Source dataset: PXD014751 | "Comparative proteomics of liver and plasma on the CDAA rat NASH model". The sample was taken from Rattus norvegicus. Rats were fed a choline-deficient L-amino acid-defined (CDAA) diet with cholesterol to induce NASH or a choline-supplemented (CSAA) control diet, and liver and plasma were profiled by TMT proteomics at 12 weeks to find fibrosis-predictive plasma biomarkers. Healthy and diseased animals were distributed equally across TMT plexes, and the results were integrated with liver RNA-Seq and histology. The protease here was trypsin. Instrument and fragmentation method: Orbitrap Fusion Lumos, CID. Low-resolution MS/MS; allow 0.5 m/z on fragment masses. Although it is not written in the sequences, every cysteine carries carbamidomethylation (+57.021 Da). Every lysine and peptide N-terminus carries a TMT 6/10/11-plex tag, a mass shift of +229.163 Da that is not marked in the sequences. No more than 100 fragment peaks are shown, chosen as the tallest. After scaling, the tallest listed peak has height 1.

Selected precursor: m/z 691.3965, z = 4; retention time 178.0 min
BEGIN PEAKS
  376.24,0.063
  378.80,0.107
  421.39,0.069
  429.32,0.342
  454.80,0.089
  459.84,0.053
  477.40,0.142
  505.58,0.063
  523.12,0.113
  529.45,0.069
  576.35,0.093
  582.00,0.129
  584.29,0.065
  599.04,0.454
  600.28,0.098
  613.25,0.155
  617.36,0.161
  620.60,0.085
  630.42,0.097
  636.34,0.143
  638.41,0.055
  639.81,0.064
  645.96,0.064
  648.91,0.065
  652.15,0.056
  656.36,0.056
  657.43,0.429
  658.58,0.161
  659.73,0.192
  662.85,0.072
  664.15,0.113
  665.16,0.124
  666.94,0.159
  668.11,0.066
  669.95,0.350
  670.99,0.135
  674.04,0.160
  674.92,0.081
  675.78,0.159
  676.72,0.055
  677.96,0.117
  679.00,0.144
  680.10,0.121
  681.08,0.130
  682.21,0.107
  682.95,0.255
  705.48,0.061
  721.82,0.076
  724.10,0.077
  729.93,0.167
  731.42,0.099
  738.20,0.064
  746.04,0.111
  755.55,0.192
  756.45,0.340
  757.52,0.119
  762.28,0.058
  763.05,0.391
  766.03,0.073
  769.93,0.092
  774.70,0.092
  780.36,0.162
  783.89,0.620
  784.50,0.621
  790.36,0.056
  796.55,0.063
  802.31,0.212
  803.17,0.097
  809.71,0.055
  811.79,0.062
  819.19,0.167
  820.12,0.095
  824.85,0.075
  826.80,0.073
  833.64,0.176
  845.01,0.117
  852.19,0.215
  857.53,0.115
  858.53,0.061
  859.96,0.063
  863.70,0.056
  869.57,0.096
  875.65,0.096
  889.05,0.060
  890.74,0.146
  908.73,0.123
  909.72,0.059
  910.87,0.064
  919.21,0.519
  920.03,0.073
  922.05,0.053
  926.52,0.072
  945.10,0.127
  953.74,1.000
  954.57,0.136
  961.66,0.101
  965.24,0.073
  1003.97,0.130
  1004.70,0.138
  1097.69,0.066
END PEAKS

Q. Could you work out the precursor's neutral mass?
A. First m/z − 1.00728, then × 4: 2761.557 Da.

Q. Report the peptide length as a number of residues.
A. Number of residues: 23.

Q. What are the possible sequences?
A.
#1 ISVAGVTS[Dehydrated]GNVGYLAHAIHQVTK, 0.85

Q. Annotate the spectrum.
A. 953.74 is y16 2+, 783.89 is y12 2+, 919.21 is y15 2+, 599.04 is b11 2+, 657.43 is b5, 763.05 is b21 3+, 669.95 is y17 3+, 429.32 is b7 2+, 756.45 is b6, 755.55 is y11 2+, 833.64 is y13 2+, 658.58 is b5 M+1, 890.74 is y14 2+, 477.40 is y2, 1003.97 is y17 2+, 582.00 is y8 2+, 757.52 is b6 M+1, 857.53 is b7, 961.66 is b18 2+, 869.57 is b16 2+, 576.35 is y3, 926.52 is b8, 529.45 is b3, 1097.69 is b10, 376.24 is y1, 858.53 is b7 M+1

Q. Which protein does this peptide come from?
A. Aspartate aminotransferase, mitochondrial (Got2, P00507), residues 408 to 430.

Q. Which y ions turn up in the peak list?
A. y1, y2, y3, y8, y11, y12, y13, y14, y15, y16 and y17.

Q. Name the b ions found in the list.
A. b3, b5, b6, b7, b8, b10, b11, b16, b18 and b21.